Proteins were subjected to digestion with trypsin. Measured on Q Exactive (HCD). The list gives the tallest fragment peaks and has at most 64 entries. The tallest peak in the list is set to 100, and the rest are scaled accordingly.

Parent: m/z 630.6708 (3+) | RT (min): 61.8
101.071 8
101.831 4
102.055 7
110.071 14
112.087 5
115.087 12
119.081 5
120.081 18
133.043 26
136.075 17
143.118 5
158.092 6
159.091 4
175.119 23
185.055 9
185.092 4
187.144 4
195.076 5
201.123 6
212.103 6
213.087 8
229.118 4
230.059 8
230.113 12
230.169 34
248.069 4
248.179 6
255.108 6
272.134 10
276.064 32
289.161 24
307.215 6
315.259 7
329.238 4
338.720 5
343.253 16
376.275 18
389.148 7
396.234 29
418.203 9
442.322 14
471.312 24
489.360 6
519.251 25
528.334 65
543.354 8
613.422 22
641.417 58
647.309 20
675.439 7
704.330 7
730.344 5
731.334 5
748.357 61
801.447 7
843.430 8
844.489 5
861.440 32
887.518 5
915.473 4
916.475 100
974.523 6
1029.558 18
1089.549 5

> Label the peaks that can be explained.
175.119,y(1)
289.161,y(2)
418.203,y(3)
519.251,y(4)
647.309,y(5)
748.357,y(6)
861.440,y(7)
974.523,y(8)
1089.549,y(9)
343.253,b(1)
471.312,b(2)
528.334,b(3)
641.417,b(4)
801.447,b(5)
916.475,b(6)
1029.558,b(7)
158.092,y(1)-NH3
272.134,y(2)-NH3
730.344,y(6)-H2O
731.334,y(6)-NH3
843.430,y(7)-H2O
315.259,a(1)
613.422,a(4)
201.123,internal DL-CO
212.103,internal TQ-H2O
229.118,internal DL
230.113,internal TQ
248.069,internal C[+57.0215]D-CO
276.064,internal C[+57.0215]D
389.148,internal IC[+57.0215]D
101.071,Imm-Q
102.055,Imm-E
112.087,Imm-R-NH3
133.043,Imm-C(cam)
230.169,tag ion

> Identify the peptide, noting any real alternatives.
[+229.1629]-LQGIC[+57.0215]DLLTQTENR
Match confidence: secure
Next best: n/a

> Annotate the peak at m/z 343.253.
The peak at m/z 343.253 comes from b(1), that is, the first residue (L), charge 1+.

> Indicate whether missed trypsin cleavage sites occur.
It has none.